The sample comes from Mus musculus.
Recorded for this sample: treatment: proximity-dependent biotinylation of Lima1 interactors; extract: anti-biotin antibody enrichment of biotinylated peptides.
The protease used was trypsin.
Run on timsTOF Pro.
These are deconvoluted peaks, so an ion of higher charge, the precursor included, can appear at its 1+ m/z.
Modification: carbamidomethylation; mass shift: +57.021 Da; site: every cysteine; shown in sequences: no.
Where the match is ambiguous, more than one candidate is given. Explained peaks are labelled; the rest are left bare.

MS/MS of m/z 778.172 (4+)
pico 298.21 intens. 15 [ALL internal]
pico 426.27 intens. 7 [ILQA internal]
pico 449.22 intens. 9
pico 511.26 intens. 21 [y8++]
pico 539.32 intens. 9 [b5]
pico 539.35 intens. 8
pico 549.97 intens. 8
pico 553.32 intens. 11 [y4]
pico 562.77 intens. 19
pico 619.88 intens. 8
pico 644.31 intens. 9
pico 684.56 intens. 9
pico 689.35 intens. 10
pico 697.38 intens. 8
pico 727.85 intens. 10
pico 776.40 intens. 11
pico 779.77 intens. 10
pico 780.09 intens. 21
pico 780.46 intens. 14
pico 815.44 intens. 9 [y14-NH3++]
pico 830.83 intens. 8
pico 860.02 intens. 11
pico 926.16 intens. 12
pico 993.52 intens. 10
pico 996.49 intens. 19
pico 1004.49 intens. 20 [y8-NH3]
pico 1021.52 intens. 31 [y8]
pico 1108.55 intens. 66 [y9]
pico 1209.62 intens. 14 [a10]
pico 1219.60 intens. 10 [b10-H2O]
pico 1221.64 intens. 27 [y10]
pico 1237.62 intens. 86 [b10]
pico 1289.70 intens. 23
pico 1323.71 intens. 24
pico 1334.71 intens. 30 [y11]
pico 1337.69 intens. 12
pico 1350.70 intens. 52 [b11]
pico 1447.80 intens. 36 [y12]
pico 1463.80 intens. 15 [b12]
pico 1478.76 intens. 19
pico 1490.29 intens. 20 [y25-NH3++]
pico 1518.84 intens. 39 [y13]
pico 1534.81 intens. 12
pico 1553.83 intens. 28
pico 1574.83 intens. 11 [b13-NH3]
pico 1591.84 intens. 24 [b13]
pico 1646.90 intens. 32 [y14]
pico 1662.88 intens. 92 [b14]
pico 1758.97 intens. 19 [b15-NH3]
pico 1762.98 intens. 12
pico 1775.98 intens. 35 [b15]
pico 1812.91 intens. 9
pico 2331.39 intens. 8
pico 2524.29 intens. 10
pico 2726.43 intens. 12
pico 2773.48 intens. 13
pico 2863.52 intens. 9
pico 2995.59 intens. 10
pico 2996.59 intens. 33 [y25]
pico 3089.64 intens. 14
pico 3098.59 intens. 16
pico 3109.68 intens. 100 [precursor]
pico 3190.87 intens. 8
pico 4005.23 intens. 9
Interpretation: IPQVTTHW[Dioxidation]LEILQALLLSPNQELQHR
Estimated confidence: 35%